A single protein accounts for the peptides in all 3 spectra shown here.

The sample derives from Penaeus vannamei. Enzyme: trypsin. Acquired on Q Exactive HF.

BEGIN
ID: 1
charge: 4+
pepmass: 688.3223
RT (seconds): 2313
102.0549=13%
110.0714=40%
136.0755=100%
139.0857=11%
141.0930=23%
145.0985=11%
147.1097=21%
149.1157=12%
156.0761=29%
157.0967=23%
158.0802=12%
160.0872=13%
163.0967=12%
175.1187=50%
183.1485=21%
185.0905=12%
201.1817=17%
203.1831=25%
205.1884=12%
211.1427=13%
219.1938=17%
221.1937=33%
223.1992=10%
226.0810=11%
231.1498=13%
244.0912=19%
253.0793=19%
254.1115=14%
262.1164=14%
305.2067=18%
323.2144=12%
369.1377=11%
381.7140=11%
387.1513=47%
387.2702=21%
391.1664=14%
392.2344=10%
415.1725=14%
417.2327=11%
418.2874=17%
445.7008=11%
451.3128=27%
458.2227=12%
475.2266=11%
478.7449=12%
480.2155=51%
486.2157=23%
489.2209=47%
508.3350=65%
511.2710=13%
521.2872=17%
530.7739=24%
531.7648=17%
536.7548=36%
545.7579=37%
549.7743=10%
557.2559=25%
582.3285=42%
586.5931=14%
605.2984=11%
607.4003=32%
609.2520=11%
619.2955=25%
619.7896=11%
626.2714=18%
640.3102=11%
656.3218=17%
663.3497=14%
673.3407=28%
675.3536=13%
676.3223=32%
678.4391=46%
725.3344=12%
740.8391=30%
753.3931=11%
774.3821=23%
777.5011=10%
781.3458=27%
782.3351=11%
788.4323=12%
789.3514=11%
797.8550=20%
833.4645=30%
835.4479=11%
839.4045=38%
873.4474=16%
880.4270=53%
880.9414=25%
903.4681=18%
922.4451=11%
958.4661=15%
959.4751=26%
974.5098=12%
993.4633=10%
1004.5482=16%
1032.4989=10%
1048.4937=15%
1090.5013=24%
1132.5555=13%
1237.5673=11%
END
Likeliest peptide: [+304.2054]-SHSC[+57.0215]GGSIFNENYIVTAGHC[+57.0215]VH
Est. probability: 99%
Ion assignments:
- 156.0761: y(1)
- 415.1725: y(3)
- 609.2520: y(5)
- 781.3458: y(7)
- 391.1664: y(7)^2
- 880.4270: y(8)
- 392.2344: b(1)
- 445.7008: b(6)^2
- 489.2209: b(7)^2
- 1090.5013: b(8)
- 545.7579: b(8)^2
- 1237.5673: b(9)
- 619.2955: b(9)^2
- 676.3223: b(10)^2
- 740.8391: b(11)^2
- 797.8550: b(12)^2
- 480.2155: b(7)-H2O^2
- 536.7548: b(8)-H2O^2
- 789.3514: b(12)-NH3^2
- 102.0549: immonium E
- 110.0714: immonium H
- 136.0755: immonium Y

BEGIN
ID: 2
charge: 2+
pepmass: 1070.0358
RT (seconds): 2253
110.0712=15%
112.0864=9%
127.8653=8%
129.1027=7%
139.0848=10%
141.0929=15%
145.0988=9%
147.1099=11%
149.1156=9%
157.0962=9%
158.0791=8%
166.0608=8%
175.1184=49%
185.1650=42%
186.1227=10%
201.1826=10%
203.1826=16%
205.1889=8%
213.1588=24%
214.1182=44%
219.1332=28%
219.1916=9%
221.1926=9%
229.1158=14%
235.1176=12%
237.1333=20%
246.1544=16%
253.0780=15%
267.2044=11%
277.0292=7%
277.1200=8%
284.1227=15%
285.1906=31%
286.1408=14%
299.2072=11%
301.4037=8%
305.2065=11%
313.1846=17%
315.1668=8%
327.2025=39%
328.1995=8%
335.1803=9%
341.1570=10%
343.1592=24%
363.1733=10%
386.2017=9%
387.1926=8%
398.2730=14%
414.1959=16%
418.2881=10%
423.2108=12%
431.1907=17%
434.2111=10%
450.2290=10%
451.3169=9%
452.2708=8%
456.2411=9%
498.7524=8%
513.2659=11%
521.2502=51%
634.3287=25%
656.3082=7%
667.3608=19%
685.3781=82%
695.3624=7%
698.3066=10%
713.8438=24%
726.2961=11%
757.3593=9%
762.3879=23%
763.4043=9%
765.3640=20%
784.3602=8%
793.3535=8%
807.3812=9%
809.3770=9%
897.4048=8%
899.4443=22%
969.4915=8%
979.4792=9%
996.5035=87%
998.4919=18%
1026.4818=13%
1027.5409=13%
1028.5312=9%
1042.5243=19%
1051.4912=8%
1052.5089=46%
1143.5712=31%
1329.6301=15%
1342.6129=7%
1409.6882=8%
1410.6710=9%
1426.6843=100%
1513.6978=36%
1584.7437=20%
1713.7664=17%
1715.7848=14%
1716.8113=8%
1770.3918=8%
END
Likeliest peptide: IVGGVEASPGEFPHQISMQR
Est. probability: 99%
Ion assignments:
- 175.1184: y(1)
- 434.2111: y(3)
- 521.2502: y(4)
- 634.3287: y(5)
- 762.3879: y(6)
- 899.4443: y(7)
- 1329.6301: y(11)
- 1426.6843: y(12)
- 713.8438: y(12)^2
- 1513.6978: y(13)
- 757.3593: y(13)^2
- 1584.7437: y(14)
- 1713.7664: y(15)
- 213.1588: b(2)
- 327.2025: b(4)
- 996.5035: b(11)
- 1143.5712: b(12)
- 979.4792: y(8)-NH3
- 656.3082: y(11)-H2O^2
- 784.3602: y(14)-NH3^2
- 695.3624: b(8)-H2O
- 185.1650: a(2)
- 299.2072: a(4)
- 214.1182: VGG internal
- 284.1227: PGE internal
- 286.1408: GVE internal
- 313.1846: VGGV internal
- 343.1592: GGVE internal
- 363.1733: PHQ internal
- 431.1907: PGEF internal
- 110.0712: immonium H
- 112.0864: immonium R-NH3

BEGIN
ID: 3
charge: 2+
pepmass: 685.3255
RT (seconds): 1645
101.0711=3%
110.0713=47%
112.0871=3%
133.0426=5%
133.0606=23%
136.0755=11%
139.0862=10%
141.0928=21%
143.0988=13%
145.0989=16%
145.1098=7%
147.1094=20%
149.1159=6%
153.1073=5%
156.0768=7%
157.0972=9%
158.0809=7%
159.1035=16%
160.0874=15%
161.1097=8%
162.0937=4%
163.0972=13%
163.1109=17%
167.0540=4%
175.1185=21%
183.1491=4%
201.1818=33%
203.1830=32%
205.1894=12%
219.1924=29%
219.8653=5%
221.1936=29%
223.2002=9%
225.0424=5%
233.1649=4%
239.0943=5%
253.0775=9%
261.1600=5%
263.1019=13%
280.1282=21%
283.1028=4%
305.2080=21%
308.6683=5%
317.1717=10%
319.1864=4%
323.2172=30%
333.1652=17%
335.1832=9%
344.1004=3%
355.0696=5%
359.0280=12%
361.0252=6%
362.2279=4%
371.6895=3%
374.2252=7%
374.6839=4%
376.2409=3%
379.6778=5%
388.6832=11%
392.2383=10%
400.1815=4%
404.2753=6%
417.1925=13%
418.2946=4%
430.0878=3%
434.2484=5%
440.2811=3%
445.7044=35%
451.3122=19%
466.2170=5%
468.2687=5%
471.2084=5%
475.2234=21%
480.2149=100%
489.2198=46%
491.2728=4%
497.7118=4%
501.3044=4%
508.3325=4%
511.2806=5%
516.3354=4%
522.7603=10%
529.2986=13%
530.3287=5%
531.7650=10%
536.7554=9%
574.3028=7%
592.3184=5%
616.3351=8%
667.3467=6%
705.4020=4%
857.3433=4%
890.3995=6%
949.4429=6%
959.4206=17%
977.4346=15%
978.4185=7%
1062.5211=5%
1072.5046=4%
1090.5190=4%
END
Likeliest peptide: [+304.2054]-SHSC[+57.0215]GGSIFN
Est. probability: 99%
Ion assignments:
- 133.0606: y(1)
- 280.1282: y(2)
- 978.4185: y(9)
- 392.2383: b(1)
- 529.2986: b(2)
- 616.3351: b(3)
- 417.1925: b(5)^2
- 890.3995: b(6)
- 445.7044: b(6)^2
- 977.4346: b(7)
- 489.2198: b(7)^2
- 1090.5190: b(8)
- 263.1019: y(2)-NH3
- 511.2806: b(2)-H2O
- 959.4206: b(7)-H2O
- 480.2149: b(7)-H2O^2
- 1072.5046: b(8)-H2O
- 536.7554: b(8)-H2O^2
- 501.3044: a(2)
- 949.4429: a(7)
- 1062.5211: a(8)
- 110.0713: immonium H
- 133.0426: immonium C(cam)
- 305.2080: intact tag

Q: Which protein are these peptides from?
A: Trypsin 3 (C7M84_020195, A0A3R7PD60).

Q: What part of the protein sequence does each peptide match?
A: IVGGVEASPGEFPHQISMQR (33-52), SHSCGGSIFN (59-68), SHSCGGSIFNENYIVTAGHCVH (59-80).

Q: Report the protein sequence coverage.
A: 42 of 176 residues covered (24%).